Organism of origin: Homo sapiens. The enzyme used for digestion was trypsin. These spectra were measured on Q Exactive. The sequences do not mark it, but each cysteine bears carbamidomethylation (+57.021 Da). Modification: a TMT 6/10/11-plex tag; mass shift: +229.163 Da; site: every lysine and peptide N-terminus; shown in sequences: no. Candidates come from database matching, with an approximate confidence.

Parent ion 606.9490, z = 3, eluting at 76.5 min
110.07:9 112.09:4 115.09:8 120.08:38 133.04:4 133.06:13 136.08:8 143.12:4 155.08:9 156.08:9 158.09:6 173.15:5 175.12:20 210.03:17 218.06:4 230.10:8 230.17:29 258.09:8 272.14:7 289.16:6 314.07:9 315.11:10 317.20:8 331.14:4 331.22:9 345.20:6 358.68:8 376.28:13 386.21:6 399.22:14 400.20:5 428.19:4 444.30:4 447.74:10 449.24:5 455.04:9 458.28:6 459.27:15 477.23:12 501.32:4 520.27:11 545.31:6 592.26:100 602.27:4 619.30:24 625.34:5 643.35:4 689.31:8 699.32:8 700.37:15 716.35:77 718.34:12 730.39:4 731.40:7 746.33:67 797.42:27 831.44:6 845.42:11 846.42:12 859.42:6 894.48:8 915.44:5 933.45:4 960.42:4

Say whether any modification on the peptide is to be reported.
None.

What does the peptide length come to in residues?
Residue count: 14.

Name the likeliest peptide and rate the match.
SCDPGLEDPCGLNR
Confidence: 0.99
Competing matches: none in contention

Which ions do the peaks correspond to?
imm(R-NH3) at 112.09; imm(C(cam)) at 133.04; PG internal at 155.08; y1-NH3 at 158.09; y1 at 175.12; CG internal at 218.06; PC-CO internal at 230.10; cleaved tag at 230.17; PC internal at 258.09; y2-NH3 at 272.14; y2 at 289.16; PCG internal at 315.11; b1 at 317.20; CGL internal at 331.14; y6++ at 358.68; PCGL internal at 428.19; a2 at 449.24; y4 at 459.27; b2 at 477.23; b3 at 592.26; y5-NH3 at 602.27; y5 at 619.30; b4 at 689.31; y6-NH3 at 699.32; y6 at 716.35; a5 at 718.34; b5 at 746.33; b6 at 859.42; y8 at 960.42

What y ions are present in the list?
y1, y2, y4, y5, y6 and y8.

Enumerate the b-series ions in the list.
b1, b2, b3, b4, b5 and b6.

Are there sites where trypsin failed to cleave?
None present.

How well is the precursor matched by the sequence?
We calculate m/z 606.9486, so the error is +0.7 ppm.